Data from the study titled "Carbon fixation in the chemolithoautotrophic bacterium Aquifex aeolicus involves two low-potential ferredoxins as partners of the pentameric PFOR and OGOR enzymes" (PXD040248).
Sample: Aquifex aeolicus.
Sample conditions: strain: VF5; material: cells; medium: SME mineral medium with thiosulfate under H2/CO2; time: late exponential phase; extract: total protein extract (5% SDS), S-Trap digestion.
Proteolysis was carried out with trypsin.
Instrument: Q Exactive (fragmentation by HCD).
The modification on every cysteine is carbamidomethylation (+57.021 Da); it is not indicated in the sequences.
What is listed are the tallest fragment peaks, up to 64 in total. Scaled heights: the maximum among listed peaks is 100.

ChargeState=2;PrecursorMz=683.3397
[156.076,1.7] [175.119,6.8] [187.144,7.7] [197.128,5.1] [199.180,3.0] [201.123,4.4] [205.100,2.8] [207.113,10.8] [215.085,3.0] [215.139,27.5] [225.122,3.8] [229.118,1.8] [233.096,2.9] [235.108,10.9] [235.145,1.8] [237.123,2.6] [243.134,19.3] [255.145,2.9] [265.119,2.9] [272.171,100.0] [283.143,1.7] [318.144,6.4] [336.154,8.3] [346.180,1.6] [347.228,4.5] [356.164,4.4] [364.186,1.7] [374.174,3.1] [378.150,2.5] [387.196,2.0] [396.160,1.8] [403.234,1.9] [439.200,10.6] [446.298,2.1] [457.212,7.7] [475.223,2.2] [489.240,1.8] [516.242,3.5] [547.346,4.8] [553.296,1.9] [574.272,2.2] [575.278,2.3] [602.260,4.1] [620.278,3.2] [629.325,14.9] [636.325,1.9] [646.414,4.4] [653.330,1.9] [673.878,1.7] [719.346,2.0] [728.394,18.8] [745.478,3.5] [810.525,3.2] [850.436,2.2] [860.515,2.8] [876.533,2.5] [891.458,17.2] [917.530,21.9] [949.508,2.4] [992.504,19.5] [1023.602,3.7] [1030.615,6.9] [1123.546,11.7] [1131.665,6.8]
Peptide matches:
1. ELMTYVLEDPR, secure, 99%
Modified residues: none
Chemical formula: C60H96N14O20S
Backbone bonds with an ion: 9 of 10
Source protein: Phosphate-specific transport system accessory protein PhoU homolog (phoU, O67053)
Protein positions: 163-173
Species: Aquifex aeolicus
Precursor neutral mass: 1364.665 Da
Order taken from the database: E1-L2
Labelled peaks:
175.119 → y1
272.171 → y2
387.196 → y3
516.242 → y4
629.325 → y5
728.394 → y6
891.458 → y7
992.504 → y8
1123.546 → y9
243.134 → b2
374.174 → b3
475.223 → b4
850.436 → b7
255.145 → y2-17
225.122 → b2-18
356.164 → b3-18
457.212 → b4-18
620.278 → b5-18
719.346 → b6-18
215.139 → a2
346.180 → a3
205.100 → int MT-28
215.085 → int MT-18
233.096 → int MT
237.123 → int TY-28
265.119 → int TY
364.186 → int TYV
378.150 → int MTY-18
396.160 → int MTY
Probably co-isolated: YATLGDVVTVTVK [z=2] - b2 235.108, b3 336.154, y3 347.228, y4 446.298, y5 547.346, y6 646.414, y7 745.478, y8 860.515, y9 917.530, y10 1030.615, y11 1131.665